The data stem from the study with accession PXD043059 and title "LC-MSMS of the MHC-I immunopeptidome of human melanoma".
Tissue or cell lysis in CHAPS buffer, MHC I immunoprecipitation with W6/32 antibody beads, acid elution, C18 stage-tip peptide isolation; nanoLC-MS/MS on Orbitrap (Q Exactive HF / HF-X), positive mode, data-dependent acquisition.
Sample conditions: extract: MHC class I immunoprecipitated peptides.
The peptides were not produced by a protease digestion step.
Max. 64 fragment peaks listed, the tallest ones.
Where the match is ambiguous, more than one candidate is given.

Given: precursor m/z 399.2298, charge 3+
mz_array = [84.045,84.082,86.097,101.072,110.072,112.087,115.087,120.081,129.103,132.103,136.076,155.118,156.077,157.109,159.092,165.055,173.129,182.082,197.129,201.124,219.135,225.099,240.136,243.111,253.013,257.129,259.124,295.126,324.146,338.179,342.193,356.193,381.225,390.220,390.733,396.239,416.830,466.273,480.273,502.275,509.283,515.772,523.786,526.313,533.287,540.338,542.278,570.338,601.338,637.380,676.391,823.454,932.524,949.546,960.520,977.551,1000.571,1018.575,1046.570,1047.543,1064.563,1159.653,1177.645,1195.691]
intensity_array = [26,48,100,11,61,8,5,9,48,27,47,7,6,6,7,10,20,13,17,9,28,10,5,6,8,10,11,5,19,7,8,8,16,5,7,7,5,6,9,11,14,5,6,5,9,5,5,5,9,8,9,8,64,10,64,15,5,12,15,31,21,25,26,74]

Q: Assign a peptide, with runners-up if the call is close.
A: QLRQKWHSL [0.99]

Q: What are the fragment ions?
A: 86.097 imm(L/I); 960.520 b7-NH3+; 110.072 imm(H); 84.082 imm(K-NH3); 1047.543 b8-NH3+; 219.135 y2+; 132.103 y1+; 84.045 imm(Q-NH3); 1064.563 b8+; 324.146 internal WH; 381.225 b3-NH3+; 977.551 b7+; 1046.570 b8-H2O+; 509.283 b4-NH3+; 101.072 a1+; 225.099 internal HS; 949.546 a7+; 201.124 y2-H2O+; 480.273 b7-H2O++; 112.087 imm(R-NH3); 356.193 y3+; 637.380 b5-NH3+; 823.454 b6-NH3+; 338.179 y3-H2O+; 159.092 imm(W); 523.786 b8-H2O++; 542.278 y4+; 526.313 b4+

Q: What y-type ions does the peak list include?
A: y1, y2, y3 and y4.